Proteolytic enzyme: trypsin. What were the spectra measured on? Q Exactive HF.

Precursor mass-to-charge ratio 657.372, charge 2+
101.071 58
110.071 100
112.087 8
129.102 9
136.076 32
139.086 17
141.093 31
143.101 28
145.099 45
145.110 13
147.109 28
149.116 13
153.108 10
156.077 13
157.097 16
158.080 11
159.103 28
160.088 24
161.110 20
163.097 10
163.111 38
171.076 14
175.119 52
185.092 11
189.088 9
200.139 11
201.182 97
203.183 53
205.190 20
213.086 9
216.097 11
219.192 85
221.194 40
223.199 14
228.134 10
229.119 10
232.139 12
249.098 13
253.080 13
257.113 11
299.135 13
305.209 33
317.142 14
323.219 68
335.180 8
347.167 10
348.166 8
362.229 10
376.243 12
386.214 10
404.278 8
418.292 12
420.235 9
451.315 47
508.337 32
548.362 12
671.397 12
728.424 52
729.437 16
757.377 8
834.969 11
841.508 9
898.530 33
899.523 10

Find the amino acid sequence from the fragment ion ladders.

The precursor ion at m/z 657.372 carries charge 2+, so its neutral mass is 1312.729 Da.

y ladder from the C-terminus, baseline water + proton = 19.018:
y1 451.315: +432.297 = K(+304.21)
y2 508.337: +57.022 = G
y3 671.397: +163.060 = Y
y4 728.424: +57.027 = G
y5 841.508: +113.084 = L/I
y6 898.530: +57.022 = G
From the last y ion to the intact peptide (MH+): 415.21 = unidentified residues

The b series is read from the N-terminus and starts from a proton (1.007):
b2 189.088: +188.081 = perhaps G + M, or S + T (order unknown)
b3 317.142: +128.054 = Q

Between the cleavages of b 317.142 and y 898.530, by the precursor mass: 99.07 = V

From these steps alone: (188.081 Da)QVGLGYGK(+304.21). Read L as L or I.

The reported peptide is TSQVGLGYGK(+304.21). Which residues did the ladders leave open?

188.081 Da is TS, whose residues add up to 188.080.
Calculated mass 1312.729 Da; observed 1312.729 Da.

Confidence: very high, 99%
Fragment annotation:
101.07,imm. Q
136.08,imm. Y
171.08,b2-H2O
189.09,b2
299.14,b3-H2O
305.21,whole tag
317.14,b3
451.32,y1
508.34,y2
671.40,y3
728.42,y4
841.51,y5
898.53,y6